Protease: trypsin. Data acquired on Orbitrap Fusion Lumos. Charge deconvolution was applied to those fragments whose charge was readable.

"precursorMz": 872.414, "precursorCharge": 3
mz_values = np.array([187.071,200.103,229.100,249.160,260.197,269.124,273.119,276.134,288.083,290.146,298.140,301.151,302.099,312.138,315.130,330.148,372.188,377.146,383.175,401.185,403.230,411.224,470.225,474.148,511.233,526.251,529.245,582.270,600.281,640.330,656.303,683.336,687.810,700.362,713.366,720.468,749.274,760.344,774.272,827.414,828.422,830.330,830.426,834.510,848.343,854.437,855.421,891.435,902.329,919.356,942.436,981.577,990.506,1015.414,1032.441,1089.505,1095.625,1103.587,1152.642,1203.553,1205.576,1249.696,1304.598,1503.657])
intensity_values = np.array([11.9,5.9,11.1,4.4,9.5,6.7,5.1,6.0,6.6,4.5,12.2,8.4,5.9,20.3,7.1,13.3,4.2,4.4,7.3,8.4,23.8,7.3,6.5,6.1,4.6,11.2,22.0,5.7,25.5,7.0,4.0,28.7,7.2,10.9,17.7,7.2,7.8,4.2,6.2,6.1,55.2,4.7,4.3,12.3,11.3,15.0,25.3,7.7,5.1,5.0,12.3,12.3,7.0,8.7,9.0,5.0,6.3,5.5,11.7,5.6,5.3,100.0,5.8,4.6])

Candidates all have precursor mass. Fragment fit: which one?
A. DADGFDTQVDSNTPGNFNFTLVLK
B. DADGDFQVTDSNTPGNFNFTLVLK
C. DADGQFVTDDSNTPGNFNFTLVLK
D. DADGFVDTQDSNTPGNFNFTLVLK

The answer is B. b and y ions matched: 9 for A, 12 for B, 10 for C and 9 for D.

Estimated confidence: 99%
Explained peaks:
187.07  b2
260.20  y2
269.12  internal PGN
288.08  internal DGD
302.10  b3
474.15  b5
720.47  y6
749.27  b7
830.33  b8-18
834.51  y7
848.34  b8
981.58  y8
1095.63  y9
1152.64  y10
1249.70  y11